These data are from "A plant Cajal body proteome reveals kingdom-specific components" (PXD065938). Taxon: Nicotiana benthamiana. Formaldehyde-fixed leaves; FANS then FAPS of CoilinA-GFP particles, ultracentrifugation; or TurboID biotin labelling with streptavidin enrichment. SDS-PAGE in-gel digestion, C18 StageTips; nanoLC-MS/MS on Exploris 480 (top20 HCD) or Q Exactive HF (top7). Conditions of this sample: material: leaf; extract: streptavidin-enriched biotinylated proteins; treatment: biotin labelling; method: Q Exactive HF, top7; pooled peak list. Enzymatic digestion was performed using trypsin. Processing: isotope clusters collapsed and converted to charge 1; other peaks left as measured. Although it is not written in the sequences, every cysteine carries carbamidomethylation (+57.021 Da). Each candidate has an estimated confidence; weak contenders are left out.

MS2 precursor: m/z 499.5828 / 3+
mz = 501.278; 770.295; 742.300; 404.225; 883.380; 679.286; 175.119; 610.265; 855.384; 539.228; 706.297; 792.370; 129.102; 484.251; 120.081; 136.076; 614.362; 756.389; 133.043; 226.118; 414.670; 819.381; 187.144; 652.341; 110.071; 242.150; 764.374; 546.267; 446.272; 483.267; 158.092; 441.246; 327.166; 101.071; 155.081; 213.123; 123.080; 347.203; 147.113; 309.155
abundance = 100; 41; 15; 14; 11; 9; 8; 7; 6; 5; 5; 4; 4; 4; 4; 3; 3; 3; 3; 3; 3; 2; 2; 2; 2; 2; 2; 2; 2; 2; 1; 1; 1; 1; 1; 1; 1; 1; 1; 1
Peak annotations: y5 (501.278) | b6 (770.295) | a6 (742.300) | y4 (404.225) | b7 (883.380) | y1 (175.119) | b5 (610.265) | a7 (855.384) | b4 (539.228) | y5-NH3 (484.251) | y6 (614.362) | imm C(cam) (133.043) | int PGA (226.118) | imm H (110.071) | y5-H2O (483.267) | y1-NH3 (158.092) | int PGAT (327.166) | int PG (155.081) | y3 (347.203)
Peptide call: (+42.01)-EMVHACLLPGATR, probable
Modified residues: acetylation on the N-terminus
Formula: C63H105N19O19S2
Theoretical neutral mass: 1495.7276 Da
Precursor error: -0.7 ppm
Share of listed intensity explained: 80%
Cleavages seen: 8 of 12
Neutral mass: 1495.727 Da